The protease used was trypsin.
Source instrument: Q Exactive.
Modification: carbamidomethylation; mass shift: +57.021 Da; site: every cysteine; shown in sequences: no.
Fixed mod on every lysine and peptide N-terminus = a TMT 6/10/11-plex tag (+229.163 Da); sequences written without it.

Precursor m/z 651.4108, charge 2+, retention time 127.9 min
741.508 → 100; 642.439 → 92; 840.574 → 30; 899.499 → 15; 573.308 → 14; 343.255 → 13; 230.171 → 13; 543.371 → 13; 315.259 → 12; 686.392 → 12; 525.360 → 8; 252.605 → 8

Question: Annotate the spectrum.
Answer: 230.171 is cleaved tag, 315.259 is a1, 343.255 is b1, 525.360 is b3-H2O, 543.371 is b3, 642.439 is b4, 741.508 is b5, 840.574 is b6

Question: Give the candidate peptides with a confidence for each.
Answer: LLSVVVAALTS
Confidence: firm, 99%

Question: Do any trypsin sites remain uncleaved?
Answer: There are none.

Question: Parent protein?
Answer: Hemoglobin, beta adult 2 (hbba2, Q6ZM12), residues 134 to 144.

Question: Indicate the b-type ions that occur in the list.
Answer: b1, b3, b4, b5 and b6.

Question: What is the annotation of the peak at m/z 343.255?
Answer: The ion b1 gives the peak at m/z 343.255; it corresponds to the first residue (L), charge 1+.